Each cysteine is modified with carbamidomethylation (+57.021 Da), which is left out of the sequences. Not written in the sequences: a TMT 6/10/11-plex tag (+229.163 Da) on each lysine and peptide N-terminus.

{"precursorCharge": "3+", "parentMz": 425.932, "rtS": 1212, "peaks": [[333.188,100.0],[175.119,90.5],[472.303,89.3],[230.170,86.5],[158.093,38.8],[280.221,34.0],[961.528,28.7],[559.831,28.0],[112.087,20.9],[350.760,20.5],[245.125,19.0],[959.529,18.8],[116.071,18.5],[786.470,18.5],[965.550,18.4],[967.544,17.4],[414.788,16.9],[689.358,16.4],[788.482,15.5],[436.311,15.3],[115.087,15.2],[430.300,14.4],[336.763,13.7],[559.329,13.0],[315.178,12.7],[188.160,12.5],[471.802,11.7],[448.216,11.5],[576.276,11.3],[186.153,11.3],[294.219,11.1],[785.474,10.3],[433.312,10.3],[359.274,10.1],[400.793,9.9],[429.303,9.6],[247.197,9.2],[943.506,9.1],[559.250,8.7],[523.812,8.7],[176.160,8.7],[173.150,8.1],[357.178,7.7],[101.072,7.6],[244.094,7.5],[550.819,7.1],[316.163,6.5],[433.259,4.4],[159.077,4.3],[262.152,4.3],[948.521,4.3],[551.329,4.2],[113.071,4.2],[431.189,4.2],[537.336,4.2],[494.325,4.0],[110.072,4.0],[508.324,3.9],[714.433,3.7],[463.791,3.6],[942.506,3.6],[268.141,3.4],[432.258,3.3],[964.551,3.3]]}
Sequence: KLQDASR (0.99)
Modified residues: only the fixed ones
Chemical formula: C49[13C]8H100N14[15N]2O16
Calculated mass: 1274.7712 Da
Bond coverage: 6 of 6
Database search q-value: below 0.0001
Source protein: Dystrophin (Dmd, P11531)
Residues: 778-784
Organism: Mus musculus
Stretches of unproven order: none
Peak labels: 333.188 y3; 175.119 y1; 472.303 b4++; 230.170 intact tag; 158.093 y1-NH3; 112.087 R-NH3 immonium; 350.760 b2++; 245.125 y2-NH3; 414.788 b3++; 689.358 y6; 315.178 y3-H2O; 448.216 y4; 576.276 y5; 294.219 b1++; 559.250 y5-NH3; 357.178 int(LQD); 101.072 Q immonium; 244.094 int(QD); 316.163 y3-NH3; 159.077 int(AS); 262.152 y2; 431.189 y4-NH3; 463.791 b4-NH3++

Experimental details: The sample analysed here came from Mus musculus. Experimental condition: material: skeletal muscle. Protease: trypsin. Acquisition was done on Q Exactive HF.